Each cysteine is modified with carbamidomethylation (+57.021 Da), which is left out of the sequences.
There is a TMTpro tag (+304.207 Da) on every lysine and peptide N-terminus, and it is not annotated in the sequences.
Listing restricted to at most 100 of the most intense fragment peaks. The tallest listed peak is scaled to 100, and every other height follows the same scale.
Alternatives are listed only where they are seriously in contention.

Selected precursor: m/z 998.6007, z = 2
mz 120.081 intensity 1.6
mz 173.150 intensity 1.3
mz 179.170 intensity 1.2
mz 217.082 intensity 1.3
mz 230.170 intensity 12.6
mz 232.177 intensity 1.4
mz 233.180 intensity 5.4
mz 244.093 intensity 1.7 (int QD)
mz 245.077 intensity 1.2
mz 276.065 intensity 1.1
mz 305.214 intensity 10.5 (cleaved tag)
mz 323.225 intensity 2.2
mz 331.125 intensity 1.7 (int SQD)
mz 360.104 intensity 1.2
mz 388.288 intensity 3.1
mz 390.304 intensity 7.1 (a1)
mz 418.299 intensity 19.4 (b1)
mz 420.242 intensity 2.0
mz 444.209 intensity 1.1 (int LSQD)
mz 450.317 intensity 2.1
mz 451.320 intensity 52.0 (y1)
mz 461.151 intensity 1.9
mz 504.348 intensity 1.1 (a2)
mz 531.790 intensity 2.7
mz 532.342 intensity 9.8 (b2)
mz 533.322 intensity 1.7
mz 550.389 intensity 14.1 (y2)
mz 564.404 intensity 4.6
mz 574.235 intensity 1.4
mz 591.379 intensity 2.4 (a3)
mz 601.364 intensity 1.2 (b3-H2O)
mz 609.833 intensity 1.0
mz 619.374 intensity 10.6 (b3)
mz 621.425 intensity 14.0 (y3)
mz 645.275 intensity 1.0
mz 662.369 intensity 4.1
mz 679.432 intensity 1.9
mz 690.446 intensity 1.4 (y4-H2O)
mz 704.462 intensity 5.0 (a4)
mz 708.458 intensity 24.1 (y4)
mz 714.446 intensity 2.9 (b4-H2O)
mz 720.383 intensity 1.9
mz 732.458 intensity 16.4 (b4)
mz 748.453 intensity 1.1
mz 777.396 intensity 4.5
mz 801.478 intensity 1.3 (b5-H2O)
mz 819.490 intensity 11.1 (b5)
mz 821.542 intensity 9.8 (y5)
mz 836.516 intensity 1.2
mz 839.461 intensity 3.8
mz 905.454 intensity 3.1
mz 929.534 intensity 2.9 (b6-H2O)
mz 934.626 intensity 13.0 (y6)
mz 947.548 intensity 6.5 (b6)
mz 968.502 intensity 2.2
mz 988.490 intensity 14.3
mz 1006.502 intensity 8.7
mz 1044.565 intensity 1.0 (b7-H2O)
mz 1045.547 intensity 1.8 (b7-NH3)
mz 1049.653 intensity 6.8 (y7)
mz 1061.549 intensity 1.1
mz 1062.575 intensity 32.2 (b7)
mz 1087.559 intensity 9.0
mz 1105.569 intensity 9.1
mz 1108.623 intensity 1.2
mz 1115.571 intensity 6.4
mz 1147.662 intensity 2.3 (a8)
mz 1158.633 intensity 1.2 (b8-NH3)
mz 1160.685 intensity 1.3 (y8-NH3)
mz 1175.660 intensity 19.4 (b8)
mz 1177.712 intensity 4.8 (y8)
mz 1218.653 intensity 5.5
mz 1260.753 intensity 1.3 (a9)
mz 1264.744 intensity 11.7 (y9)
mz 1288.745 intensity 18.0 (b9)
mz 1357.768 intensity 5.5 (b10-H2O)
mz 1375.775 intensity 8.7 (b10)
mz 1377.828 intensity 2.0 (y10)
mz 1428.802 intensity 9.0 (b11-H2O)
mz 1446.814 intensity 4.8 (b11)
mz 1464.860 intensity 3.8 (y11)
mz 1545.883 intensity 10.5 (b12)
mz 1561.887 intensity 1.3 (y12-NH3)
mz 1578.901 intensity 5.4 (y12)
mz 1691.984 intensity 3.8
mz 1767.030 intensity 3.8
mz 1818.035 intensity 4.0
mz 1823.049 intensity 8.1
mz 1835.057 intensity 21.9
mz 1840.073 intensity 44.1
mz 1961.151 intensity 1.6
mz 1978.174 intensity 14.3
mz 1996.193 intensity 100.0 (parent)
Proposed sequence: LNSLSQDLLSAVK
Estimated confidence: confident, 99%
Monoisotopic mass: 1995.1861 Da
Matched intensity: 68%
Bonds covered: 12 of 12
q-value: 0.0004
Order not fixed by the main ion series: none

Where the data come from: Sample organism: Python bivittatus. Sample details: material: heart ventricle tissue; mixed: pooled feeding timepoints (TMT multiplex). Proteolytic enzyme: trypsin. Source instrument: Q Exactive HF-X. Peaks come from MaxQuant's processed lists, in which most multiply charged fragments are given as 1+.